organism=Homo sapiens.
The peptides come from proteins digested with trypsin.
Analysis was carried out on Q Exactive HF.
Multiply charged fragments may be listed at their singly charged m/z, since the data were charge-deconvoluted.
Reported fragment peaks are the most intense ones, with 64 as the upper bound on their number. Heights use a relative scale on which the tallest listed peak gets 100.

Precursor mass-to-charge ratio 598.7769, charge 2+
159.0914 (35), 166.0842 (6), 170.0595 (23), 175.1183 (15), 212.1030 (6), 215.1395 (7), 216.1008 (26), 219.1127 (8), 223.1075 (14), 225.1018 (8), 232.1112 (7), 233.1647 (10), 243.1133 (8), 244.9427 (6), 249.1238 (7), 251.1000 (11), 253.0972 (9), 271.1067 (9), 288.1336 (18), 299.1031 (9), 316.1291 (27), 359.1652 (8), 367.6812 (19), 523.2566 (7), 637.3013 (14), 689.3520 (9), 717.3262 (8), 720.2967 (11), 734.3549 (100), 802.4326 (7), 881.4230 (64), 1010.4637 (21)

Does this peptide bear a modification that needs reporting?
The answer is no.

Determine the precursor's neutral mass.
(m/z − 1.00728) × 2 = 1195.539 Da.

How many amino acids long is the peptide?
Residues: 9.

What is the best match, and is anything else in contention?
WEFPNFNSR (confidence 99%)

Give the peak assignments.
{"y6": 734.3549, "y7": 881.4230, "imm(W)": 159.0914, "b2": 316.1291, "y8": 1010.4637, "y6 2+": 367.6812, "a2": 288.1336, "y1": 175.1183, "y5": 637.3013, "y6-NH3": 717.3262, "y3-NH3": 359.1652, "y4": 523.2566, "internal PN": 212.1030}